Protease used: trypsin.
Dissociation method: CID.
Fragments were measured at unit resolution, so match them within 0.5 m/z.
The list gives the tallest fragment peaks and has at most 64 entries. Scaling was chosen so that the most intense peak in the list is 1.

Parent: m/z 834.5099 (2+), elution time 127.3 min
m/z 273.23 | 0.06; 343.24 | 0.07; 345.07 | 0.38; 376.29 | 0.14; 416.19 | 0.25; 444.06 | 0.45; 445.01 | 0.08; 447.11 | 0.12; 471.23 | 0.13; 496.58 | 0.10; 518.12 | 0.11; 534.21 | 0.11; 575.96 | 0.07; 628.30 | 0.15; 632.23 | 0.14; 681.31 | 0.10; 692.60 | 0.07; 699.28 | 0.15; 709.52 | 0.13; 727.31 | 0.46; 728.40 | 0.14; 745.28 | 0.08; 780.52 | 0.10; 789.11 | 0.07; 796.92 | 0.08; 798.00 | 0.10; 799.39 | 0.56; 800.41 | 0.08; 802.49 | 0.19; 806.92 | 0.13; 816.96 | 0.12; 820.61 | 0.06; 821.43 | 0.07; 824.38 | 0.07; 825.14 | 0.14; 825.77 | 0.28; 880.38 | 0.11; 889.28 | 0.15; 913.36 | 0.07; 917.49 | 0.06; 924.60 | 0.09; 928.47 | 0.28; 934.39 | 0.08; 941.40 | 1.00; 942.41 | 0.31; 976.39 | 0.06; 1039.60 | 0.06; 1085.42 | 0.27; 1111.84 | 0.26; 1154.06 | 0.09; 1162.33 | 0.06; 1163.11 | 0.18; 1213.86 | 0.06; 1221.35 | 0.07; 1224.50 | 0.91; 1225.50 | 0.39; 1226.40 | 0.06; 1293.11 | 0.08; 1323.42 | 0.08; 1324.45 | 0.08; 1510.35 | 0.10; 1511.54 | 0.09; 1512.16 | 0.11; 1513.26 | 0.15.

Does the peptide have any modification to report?
Yes, it is modified: a TMT 6/10/11-plex tag on the N-terminus and a TMT 6/10/11-plex tag on K12.

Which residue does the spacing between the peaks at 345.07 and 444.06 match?
The difference is 98.99, which corresponds to valine (V), residue mass 99.07.

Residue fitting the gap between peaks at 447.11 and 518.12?
That is a gap of 71.01, so it matches alanine (A) (residue mass 71.04).

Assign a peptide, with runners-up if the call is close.
1. (+229.16)-DVPSVPVLNAAK(+229.16) (confidence 99%)

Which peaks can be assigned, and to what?
345.07  b1
376.29  y1
416.19  a2
444.06  b2
445.01  b2 isotope
447.11  y2
471.23  y7²⁺
518.12  y3
628.30  b4
632.23  y4
699.28  a5
727.31  b5
728.40  b5 isotope
745.28  y5
824.38  b6
941.40  y7
942.41  y7 isotope
1221.35  b10
1224.50  y10
1225.50  y10 isotope

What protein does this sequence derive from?
Calmodulin-regulated spectrin-associated protein 2 (Camsap2, Q8C1B1, Mus musculus), residues 346 to 357.

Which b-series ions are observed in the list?
b1, b2, b4, b5, b6 and b10.

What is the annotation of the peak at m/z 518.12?
It is y3 at m/z 518.12: the last 3 residues (AAK), charge 1+.

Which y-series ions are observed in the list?
y1, y2, y3, y4, y5, y7 and y10.